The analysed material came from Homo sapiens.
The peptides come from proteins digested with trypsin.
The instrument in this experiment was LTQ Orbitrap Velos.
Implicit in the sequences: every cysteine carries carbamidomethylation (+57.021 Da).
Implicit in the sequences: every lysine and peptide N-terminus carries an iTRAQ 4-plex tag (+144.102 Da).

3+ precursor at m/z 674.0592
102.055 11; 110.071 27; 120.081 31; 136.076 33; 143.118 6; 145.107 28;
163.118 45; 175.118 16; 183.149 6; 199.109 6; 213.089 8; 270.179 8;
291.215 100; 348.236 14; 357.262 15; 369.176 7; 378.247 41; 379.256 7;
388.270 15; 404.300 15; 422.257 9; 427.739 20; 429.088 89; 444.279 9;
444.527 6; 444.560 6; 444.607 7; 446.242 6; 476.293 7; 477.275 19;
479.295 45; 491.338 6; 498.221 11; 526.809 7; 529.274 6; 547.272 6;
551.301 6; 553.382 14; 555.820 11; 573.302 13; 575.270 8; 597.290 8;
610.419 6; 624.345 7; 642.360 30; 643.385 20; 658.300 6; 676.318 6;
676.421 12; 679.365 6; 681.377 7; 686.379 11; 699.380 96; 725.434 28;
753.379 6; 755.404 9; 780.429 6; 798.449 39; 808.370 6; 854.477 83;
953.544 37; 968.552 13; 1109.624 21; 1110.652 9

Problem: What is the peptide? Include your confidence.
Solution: VLPVGDEVVGIVGYTSK [0.99]

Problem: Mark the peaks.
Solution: {"imm(E)": 102.055, "imm(Y)": 136.076, "cleaved tag": 145.107, "int VGI": 270.179, "y1": 291.215, "b2": 357.262, "int PVGD": 369.176, "y2": 378.247, "y2 isotope": 379.256, "y3": 479.295, "int PVGDE": 498.221, "b4": 553.382, "int PVGDEV": 597.290, "y4-H2O": 624.345, "y4": 642.360, "y5-H2O": 681.377, "y5": 699.380, "b6": 725.434, "y6": 798.449, "b7": 854.477, "b8": 953.544, "y8": 968.552, "b10": 1109.624}

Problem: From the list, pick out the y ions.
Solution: y1, y2, y3, y4, y5, y6 and y8.

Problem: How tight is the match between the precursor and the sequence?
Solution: Expected m/z 674.0571; deviation +3.1 ppm.